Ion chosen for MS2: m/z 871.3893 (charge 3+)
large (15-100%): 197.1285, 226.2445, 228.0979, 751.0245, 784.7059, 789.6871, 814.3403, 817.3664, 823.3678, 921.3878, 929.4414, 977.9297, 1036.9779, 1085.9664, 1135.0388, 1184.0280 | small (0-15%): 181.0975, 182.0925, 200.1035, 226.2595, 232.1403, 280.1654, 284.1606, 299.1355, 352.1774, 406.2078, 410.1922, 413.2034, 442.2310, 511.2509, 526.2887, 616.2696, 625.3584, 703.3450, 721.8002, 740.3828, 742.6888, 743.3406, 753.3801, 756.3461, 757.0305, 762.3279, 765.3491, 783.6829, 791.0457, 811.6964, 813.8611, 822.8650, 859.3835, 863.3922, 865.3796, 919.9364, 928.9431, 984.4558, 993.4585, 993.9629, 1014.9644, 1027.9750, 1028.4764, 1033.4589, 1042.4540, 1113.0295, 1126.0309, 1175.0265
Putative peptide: GSTPVSELVDGQITS(+79.97)QDDERGEGR
Match confidence: 0.65
Runners-up: GSTPVSELVDGQIT(+79.97)SQDDERGEGR (confidence 0.30)
The peaks do not settle the modification site.
Precursor neutral mass: 2611.146 Da
Annotation (first sequence):
y21^3: 789.6871
y19^2: 1085.9664
y21^2: 1184.0280
y19-H3PO4^2: 1036.9779
y14^2: 814.3403
b3-H2O: 228.0979
y21-H3PO4^2: 1135.0388
y22^3: 823.3678
y16^2: 921.3878
y17^2: 977.9297
int(PV): 197.1285
y17-H3PO4^2 M+1: 929.4414
y15-H3PO4^2: 822.8650
y14-H3PO4^2: 765.3491
y17-H3PO4^2: 928.9431
y18^2: 1042.4540
y2: 232.1403
y18-H3PO4^2 M+1: 993.9629
int(PVSEL): 526.2887
y6: 703.3450
parent-H2O^3: 865.3796
int(PVSE): 413.2034
y18-H3PO4^2: 993.4585
y6^2: 352.1774
int(PVS): 284.1606
int(PVSELV): 625.3584
y11-H3PO4^2: 616.2696
y21-H2O^2: 1175.0265
b6-H2O: 511.2509
y12^2: 721.8002
b5: 442.2310
y3^2: 181.0975
b8-H2O: 753.3801

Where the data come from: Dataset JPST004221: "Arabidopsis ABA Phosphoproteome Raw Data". Source organism: Arabidopsis thaliana. Experimental condition: strain: Col-0; genotype: wild type; material: root; treatment: abscisic acid (ABA); dose: 50 µM; time: 0 min; extract: phosphopeptide enrichment (HAMMOC). Proteolysis was carried out with trypsin. The fragmentation method was HCD, and the measurements were made on Q Exactive.